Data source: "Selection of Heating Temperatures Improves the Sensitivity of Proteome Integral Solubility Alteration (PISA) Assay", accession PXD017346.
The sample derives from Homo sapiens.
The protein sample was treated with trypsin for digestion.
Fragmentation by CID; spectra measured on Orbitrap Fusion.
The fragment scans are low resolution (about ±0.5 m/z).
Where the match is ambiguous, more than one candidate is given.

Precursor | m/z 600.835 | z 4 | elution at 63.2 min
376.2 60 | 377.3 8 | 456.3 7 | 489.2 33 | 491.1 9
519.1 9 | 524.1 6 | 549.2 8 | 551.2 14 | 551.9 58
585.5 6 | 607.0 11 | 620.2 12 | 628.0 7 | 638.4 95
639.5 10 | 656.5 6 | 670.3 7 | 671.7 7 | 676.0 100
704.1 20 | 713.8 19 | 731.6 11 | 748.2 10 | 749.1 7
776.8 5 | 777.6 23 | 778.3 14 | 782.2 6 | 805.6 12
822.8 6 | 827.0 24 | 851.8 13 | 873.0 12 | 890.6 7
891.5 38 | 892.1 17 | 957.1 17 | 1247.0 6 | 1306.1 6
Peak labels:
376.2  y1
489.2  y2
620.2  y3
748.2  y4
731.6  y11^2+
704.1  b10^2+
777.6  b11^2+
827.0  b12^2+
377.3  y1 iso1
Best hit: (+229.16)-VFHYYGPALEFVQMIK(+229.16)
Probability correct: 0.99
Molecular formula: C111[13C]8H176N22[15N]2O26S; Calculated monoisotopic mass: 2399.3117 Da; Matched intensity: 27%; Bonds covered: 7 of 15